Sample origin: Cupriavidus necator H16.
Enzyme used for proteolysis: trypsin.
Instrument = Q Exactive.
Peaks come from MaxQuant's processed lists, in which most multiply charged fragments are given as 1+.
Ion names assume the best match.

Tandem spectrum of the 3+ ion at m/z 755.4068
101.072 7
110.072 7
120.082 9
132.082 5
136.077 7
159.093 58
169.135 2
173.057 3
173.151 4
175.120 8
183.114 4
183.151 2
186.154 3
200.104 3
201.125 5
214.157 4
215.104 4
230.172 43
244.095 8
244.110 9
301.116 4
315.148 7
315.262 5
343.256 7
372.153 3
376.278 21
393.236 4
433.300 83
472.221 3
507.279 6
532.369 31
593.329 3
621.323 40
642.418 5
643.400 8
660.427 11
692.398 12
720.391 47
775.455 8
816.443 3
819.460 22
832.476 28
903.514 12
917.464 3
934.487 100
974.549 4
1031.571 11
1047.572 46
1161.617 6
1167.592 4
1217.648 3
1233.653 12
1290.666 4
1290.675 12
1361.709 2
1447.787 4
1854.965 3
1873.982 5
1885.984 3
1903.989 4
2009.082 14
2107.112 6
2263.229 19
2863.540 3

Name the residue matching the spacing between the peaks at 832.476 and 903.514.
The interval measures 71.038 and matches alanine (A), residue mass 71.037.

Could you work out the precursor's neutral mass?
Neutral mass: 2263.199 Da; formula: (m/z − 1.00728) × 3.

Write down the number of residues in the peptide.
A total of 17 residues.

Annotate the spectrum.
y1+ +K(tmt) 376.278 | y2+ +G 433.300 | y3+ +V 532.369 | y4+ +Q 660.427 | y5+ +D 775.455 | y6+ +G 832.476 | y7+ +A 903.514 | y8+ +A 974.549 | y9+ +G 1031.571 | y10+ +W 1217.648 | b1+ +(tmt)-Y 393.236 | b2+ +N 507.279 | b3+ +N 621.323 | b4+ +V 720.391 | b5+ +V 819.460 | b6+ +D 934.487 | b7+ +I 1047.572 | b8+ +W 1233.653 | b9+ +G 1290.666 | b10+ +A 1361.709 | y4-H2O+ 642.418 | y4-NH3+ 643.400 | y16-NH3+ 1854.965 | b6-NH3+ 917.464 | a3+ 593.329 | a4+ 692.398 | int. GD 173.057 | int. GAA 200.104 | int. VD 215.104 | int. DQ 244.095 | int. WG 244.110 | int. GDQ 301.116 | int. WGA 315.148 | int. AGDQ 372.153 | int. DIWG 472.221 | imm Q 101.072 | imm Y 136.077 | imm W 159.093 | cleaved tag 230.172

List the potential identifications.
* (tmt)-YNNVVDIWGAAGDQVGK(tmt), 0.99

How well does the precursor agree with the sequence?
By calculation the m/z is 755.4074, which means an error of -0.8 ppm.

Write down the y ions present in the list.
y1, y2, y3, y4, y5, y6, y7, y8, y9 and y10.